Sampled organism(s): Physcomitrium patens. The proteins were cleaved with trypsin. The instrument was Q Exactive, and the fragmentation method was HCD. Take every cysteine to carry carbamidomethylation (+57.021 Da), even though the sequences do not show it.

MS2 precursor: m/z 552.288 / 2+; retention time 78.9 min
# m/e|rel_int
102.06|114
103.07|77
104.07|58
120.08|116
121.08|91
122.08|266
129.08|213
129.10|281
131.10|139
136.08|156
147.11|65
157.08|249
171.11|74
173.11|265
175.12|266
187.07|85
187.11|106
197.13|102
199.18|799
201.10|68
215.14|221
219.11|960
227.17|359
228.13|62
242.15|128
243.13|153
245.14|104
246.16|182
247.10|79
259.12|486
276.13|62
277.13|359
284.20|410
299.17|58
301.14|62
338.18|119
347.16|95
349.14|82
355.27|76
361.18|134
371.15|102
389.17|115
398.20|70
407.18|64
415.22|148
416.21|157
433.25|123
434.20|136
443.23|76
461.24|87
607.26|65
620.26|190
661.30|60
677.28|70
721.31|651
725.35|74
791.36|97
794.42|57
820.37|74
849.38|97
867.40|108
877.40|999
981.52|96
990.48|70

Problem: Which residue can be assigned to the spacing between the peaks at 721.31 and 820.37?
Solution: Spacing 99.06 -> valine (V), residue mass 99.07.

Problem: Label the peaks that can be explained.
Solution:
102.06,imm E
175.12,y1
199.18,a2
227.17,b2
284.20,b3
347.16,y3
434.20,y4
620.26,y6
721.31,y7
820.37,y8
877.40,y9
990.48,y10

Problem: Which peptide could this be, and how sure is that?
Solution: LLGVTGESGDR
Reliability: 0.99
Alternatives: n/a

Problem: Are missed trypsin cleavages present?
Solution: Missed cleavages: none.

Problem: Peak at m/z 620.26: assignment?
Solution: The ion y6 gives the peak at m/z 620.26; it corresponds to the last 6 residues (GESGDR), charge 1+.